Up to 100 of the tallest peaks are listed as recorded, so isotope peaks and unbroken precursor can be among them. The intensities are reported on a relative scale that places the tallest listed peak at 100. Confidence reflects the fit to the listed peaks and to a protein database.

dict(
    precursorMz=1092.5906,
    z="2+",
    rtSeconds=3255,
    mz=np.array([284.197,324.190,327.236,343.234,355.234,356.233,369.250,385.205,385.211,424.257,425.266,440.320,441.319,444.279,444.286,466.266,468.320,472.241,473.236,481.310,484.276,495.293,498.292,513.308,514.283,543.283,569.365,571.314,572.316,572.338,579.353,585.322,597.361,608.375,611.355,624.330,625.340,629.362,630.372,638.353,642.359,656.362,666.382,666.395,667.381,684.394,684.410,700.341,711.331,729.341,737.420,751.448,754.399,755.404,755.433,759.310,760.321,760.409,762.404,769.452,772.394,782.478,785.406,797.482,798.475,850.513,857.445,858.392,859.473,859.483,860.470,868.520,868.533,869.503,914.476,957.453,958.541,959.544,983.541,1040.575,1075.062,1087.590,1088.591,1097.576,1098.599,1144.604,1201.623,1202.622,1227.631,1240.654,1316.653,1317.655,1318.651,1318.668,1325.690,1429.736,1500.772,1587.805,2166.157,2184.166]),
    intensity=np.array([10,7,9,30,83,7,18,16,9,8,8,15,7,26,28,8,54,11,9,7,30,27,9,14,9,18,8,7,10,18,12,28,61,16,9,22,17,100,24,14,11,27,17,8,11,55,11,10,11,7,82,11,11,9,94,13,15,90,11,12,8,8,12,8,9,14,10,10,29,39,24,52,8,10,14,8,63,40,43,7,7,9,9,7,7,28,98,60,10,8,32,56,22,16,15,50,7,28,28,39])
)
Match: LVAAIESALDGGEVVMGQTPVK
Estimated confidence: firm
Modifications: none
Precursor mass error: +7.3 ppm
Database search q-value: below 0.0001
Source protein: Uncharacterized protein (D1632_15580, A0A3M7LAC8)
Order not shown by the fragments: L1-A3, P20-K22
Annotated peaks: y6 629.362; y12 1201.623; b8 755.433; y7 760.409; b4 355.234; b8-H2O 737.420; y9 958.541; b6 597.361; y12 13C 1202.622; b7 684.394; b5 468.320; b9 868.520; y14 1429.736; b10 983.541; y9 13C 959.544; prec 2184.166; y13 1316.653; y3 343.234; y8 859.473; y11 1144.604; y16 1587.805; y4 444.279; y8 13C 860.470; y5 572.338; b7-H2O 666.382; b14 1325.690; a5 440.320; b9-H2O 850.513; y16-H2O 2+ 785.406; b6-H2O 579.353; b7-H2O 13C 667.381; b3 284.197; internal AAIE 385.211; y6-H2O 611.355; y10 13C 1088.591; a4 327.236; y10 1087.590; a6 569.365; y15 1500.772; b12 1097.576

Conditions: The sample material stems from Chryseobacterium nematophagum. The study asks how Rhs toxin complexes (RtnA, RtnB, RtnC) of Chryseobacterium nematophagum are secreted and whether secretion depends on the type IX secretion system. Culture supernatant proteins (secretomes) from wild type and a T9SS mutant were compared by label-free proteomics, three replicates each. The peptides result from digestion with trypsin. Acquisition was done on timsTOF HT.